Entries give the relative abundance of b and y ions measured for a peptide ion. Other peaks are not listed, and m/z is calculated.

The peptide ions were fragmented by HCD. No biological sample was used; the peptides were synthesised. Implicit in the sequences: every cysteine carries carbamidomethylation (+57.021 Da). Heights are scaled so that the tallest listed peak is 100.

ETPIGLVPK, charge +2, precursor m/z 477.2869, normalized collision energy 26
1. 147.113 (2) <y1+>
2. 231.098 (8) <b2+>
3. 244.166 (23) <y2+>
4. 343.234 (8) <y3+>
5. 362.242 (100) <y7++>
6. 412.766 (2) <y8++>
7. 456.318 (1) <y4+>
8. 513.340 (28) <y5+>
9. 611.340 (1) <b6+>
10. 626.424 (9) <y6+>
11. 710.408 (1) <b7+>
12. 723.476 (35) <y7+>

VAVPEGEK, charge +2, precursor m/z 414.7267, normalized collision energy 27
1. 147.113 (1) <y1+>
2. 171.113 (52) <b2+>
3. 270.181 (7) <b3+>
4. 276.155 (1) <y2+>
5. 280.140 (10) <y5++>
6. 329.674 (9) <y6++>
7. 333.177 (9) <y3+>
8. 367.234 (1) <b4+>
9. 462.219 (3) <y4+>
10. 559.272 (100) <y5+>
11. 658.341 (36) <y6+>
12. 729.378 (24) <y7+>

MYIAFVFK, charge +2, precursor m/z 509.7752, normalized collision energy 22
1. 147.113 (2) <y1+>
2. 294.181 (5) <y2+>
3. 295.111 (56) <b2+>
4. 362.723 (2) <y6++>
5. 393.250 (3) <y3+>
6. 408.195 (9) <b3+>
7. 444.255 (2) <y7++>
8. 479.232 (2) <b4+>
9. 540.318 (8) <y4+>
10. 611.355 (35) <y5+>
11. 626.301 (1) <b5+>
12. 724.439 (100) <y6+>
13. 872.438 (1) <b7+>
14. 887.503 (38) <y7+>

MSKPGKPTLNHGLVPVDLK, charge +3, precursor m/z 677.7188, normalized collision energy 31
1. 147.113 (46) <y1+>
2. 219.080 (7) <b2+>
3. 260.197 (100) <y2+>
4. 347.175 (14) <b3+>
5. 375.224 (21) <y3+>
6. 444.228 (4) <b4+>
7. 474.292 (3) <y4+>
8. 489.293 (16) <y9++>
9. 546.314 (5) <y10++>
10. 571.345 (88) <y5+>
11. 596.319 (5) <b11++>
12. 624.830 (13) <b12++>
13. 629.344 (6) <b6+>
14. 653.380 (3) <y12++>
15. 670.413 (19) <y6+>
16. 681.372 (24) <b13++>
17. 701.906 (32) <y13++>
18. 730.906 (29) <b14++>
19. 765.954 (9) <y14++>
20. 783.497 (8) <y7+>
21. 794.464 (10) <y15++>
22. 828.966 (2) <b16++>
23. 840.519 (31) <y8+>
24. 842.991 (96) <y16++>
25. 886.480 (22) <b17++>
26. 907.038 (3) <y17++>
27. 940.528 (4) <b9+>
28. 950.554 (6) <y18++>
29. 977.578 (10) <y9+>
30. 1054.571 (8) <b10+>
31. 1091.621 (7) <y10+>
32. 1361.736 (2) <b13+>
33. 1402.805 (15) <y13+>
34. 1460.804 (5) <b14+>

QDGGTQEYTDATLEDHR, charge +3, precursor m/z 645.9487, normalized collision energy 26
1. 175.119 (18) <y1+>
2. 244.093 (25) <b2+>
3. 312.178 (40) <y2+>
4. 335.169 (11) <y5++>
5. 385.693 (25) <y6++>
6. 421.212 (24) <y7++>
7. 427.205 (20) <y3+>
8. 459.183 (9) <b5+>
9. 478.725 (21) <y8++>
10. 529.249 (44) <y9++>
11. 556.247 (59) <y4+>
12. 610.781 (51) <y10++>
13. 669.331 (100) <y5+>
14. 675.302 (95) <y11++>
15. 716.285 (26) <b7+>
16. 739.331 (72) <y12++>
17. 770.379 (59) <y6+>
18. 789.855 (19) <y13++>
19. 818.366 (11) <y14++>
20. 841.416 (33) <y7+>
21. 846.877 (92) <y15++>
22. 904.390 (30) <y16++>
23. 956.443 (33) <y8+>
24. 1057.491 (38) <y9+>
25. 1220.554 (18) <y10+>

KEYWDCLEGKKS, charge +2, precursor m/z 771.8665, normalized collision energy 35
1. 106.050 (3) <y1+>
2. 234.145 (100) <y2+>
3. 258.145 (32) <b2+>
4. 362.240 (18) <y3+>
5. 419.261 (45) <y4+>
6. 421.208 (34) <b3+>
7. 548.304 (23) <y5+>
8. 561.766 (3) <y9++>
9. 607.287 (14) <b4+>
10. 643.298 (6) <y10++>
11. 661.388 (11) <y6+>
12. 707.819 (3) <y11++>
13. 719.345 (17) <b11++>
14. 722.314 (31) <b5+>
15. 821.419 (37) <y7+>
16. 882.345 (16) <b6+>
17. 936.445 (39) <y8+>
18. 995.429 (16) <b7+>
19. 1122.525 (27) <y9+>
20. 1124.472 (18) <b8+>
21. 1181.493 (12) <b9+>
22. 1285.588 (30) <y10+>
23. 1309.588 (16) <b10+>
24. 1414.631 (7) <y11+>

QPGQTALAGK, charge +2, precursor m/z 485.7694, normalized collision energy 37
1. 147.113 (37) <y1+>
2. 204.134 (100) <y2+>
3. 226.119 (2) <b2+>
4. 275.171 (97) <y3+>
5. 283.140 (30) <b3+>
6. 388.255 (36) <y4+>
7. 411.199 (2) <b4+>
8. 421.740 (4) <y9++>
9. 459.293 (29) <y5+>
10. 512.246 (1) <b5+>
11. 560.340 (41) <y6+>
12. 583.283 (1) <b6+>
13. 688.399 (2) <y7+>
14. 745.420 (23) <y8+>
15. 824.426 (6) <b9+>
16. 842.473 (2) <y9+>

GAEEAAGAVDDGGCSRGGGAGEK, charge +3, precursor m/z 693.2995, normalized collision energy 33
1. 129.066 (19) <b2+>
2. 147.113 (8) <y1+>
3. 258.108 (16) <b3+>
4. 276.155 (2) <y2+>
5. 333.177 (5) <y3+>
6. 387.151 (9) <b4+>
7. 458.188 (9) <b5+>
8. 529.225 (8) <b6+>
9. 546.746 (26) <y12++>
10. 575.278 (4) <y7+>
11. 586.247 (4) <b7+>
12. 604.260 (21) <y13++>
13. 661.773 (23) <y14++>
14. 711.307 (38) <y15++>
15. 746.826 (15) <y16++>
16. 775.337 (100) <y17++>
17. 810.855 (67) <y18++>
18. 846.374 (35) <y19++>
19. 901.872 (5) <b21++>
20. 910.895 (15) <y20++>
21. 975.416 (3) <y21++>
22. 1092.485 (12) <y12+>
23. 1207.512 (4) <y13+>
24. 1322.539 (15) <y14+>
25. 1421.607 (5) <y15+>

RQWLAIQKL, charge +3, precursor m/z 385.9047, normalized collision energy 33
1. 132.102 (45) <y1+>
2. 260.197 (68) <y2+>
3. 285.167 (67) <b2+>
4. 388.255 (18) <y3+>
5. 471.246 (100) <b3+>
6. 501.340 (10) <y4+>
7. 572.377 (20) <y5+>
8. 584.330 (35) <b4+>
9. 655.367 (17) <b5+>

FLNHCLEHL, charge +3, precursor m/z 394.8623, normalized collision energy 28
1. 132.102 (18) <y1+>
2. 256.634 (2) <b4++>
3. 261.160 (8) <b2+>
4. 269.161 (55) <y2+>
5. 336.163 (2) <y5++>
6. 398.203 (18) <y3+>
7. 404.692 (83) <y6++>
8. 461.714 (100) <y7++>
9. 511.287 (16) <y4+>
10. 518.256 (76) <y8++>
11. 671.318 (60) <y5+>
12. 785.376 (2) <b6+>
13. 808.377 (24) <y6+>
14. 914.419 (6) <b7+>
15. 922.420 (5) <y7+>

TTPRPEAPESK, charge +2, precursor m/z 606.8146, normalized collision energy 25
1. 147.113 (13) <y1+>
2. 203.103 (18) <b2+>
3. 234.145 (97) <y2+>
4. 456.257 (7) <b4+>
5. 460.240 (17) <y4+>
6. 505.767 (62) <y9++>
7. 531.277 (27) <y5+>
8. 556.291 (2) <y10++>
9. 682.352 (29) <b6+>
10. 753.389 (24) <b7+>
11. 757.373 (9) <y7+>
12. 850.442 (2) <b8+>
13. 979.484 (100) <b9+>
14. 1010.527 (28) <y9+>
15. 1066.516 (16) <b10+>

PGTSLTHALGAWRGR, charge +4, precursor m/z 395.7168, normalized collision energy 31
1. 130.085 (3) <y3+++>
2. 155.081 (11) <b2+>
3. 175.119 (6) <y1+>
4. 232.140 (4) <y2+>
5. 256.129 (6) <b3+>
6. 341.858 (44) <y9+++>
7. 343.161 (6) <b4+>
8. 347.680 (7) <b7++>
9. 351.693 (11) <y6++>
10. 375.541 (13) <y10+++>
11. 383.198 (3) <b8++>
12. 408.235 (37) <y7++>
13. 413.235 (6) <y11+++>
14. 442.246 (14) <y12+++>
15. 443.754 (100) <y8++>
16. 456.245 (4) <b5+>
17. 468.251 (1) <b10++>
18. 469.249 (2) <b14+++>
19. 475.928 (12) <y13+++>
20. 494.936 (19) <y14+++>
21. 503.769 (7) <b11++>
22. 512.283 (75) <y9++>
23. 557.293 (8) <b6+>
24. 562.807 (71) <y10++>
25. 619.349 (28) <y11++>
26. 645.358 (2) <y5+>
27. 662.865 (45) <y12++>
28. 694.352 (2) <b7+>
29. 702.379 (5) <y6+>
30. 703.370 (2) <b14++>
31. 713.389 (1) <y13++>
32. 815.464 (4) <y7+>
33. 886.501 (3) <y8+>

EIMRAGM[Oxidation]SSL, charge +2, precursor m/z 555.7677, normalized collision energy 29
1. 132.102 (61) <y1+>
2. 219.134 (69) <y2+>
3. 243.134 (36) <b2+>
4. 306.166 (18) <y3+>
5. 403.188 (11) <b7++>
6. 453.201 (5) <y4+>
7. 490.220 (7) <b9++>
8. 530.276 (26) <b4+>
9. 581.260 (7) <y6+>
10. 601.313 (12) <b5+>
11. 658.334 (11) <b6+>
12. 737.361 (34) <y7+>
13. 805.370 (55) <b7+>
14. 868.402 (100) <y8+>
15. 892.402 (45) <b8+>
16. 979.434 (47) <b9+>

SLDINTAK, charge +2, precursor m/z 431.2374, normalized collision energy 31
1. 147.113 (8) <y1+>
2. 201.123 (35) <b2+>
3. 218.150 (12) <y2+>
4. 316.150 (9) <b3+>
5. 319.198 (16) <y3+>
6. 387.721 (1) <y7++>
7. 429.234 (1) <b4+>
8. 433.241 (23) <y4+>
9. 546.325 (22) <y5+>
10. 644.325 (6) <b6+>
11. 661.352 (100) <y6+>
12. 774.436 (4) <y7+>